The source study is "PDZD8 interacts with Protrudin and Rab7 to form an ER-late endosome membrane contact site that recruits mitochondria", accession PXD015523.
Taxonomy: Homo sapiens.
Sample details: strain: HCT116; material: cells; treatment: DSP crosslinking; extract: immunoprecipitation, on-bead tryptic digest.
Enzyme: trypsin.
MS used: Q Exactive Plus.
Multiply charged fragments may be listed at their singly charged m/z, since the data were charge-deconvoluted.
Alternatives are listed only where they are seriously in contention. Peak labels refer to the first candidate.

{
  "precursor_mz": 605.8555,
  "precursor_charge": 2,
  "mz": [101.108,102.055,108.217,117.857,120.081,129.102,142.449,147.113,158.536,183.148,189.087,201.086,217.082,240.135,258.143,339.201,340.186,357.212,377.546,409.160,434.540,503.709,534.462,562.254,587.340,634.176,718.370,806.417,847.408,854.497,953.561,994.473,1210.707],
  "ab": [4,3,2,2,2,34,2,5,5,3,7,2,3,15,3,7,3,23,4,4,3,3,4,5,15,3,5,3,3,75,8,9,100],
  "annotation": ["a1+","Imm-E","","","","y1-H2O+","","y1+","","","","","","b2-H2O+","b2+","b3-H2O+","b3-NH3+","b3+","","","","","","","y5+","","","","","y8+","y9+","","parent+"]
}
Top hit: KEVPAVPETLK
Confidence: probable, 90%
Other candidates: -
Mods: none | Formula: C55H95N13O17 | Calculated monoisotopic mass: 1209.6969 Da | Protein: Large ribosomal subunit protein uL30 (RPL7, P18124) | Observed mass: 1209.696 Da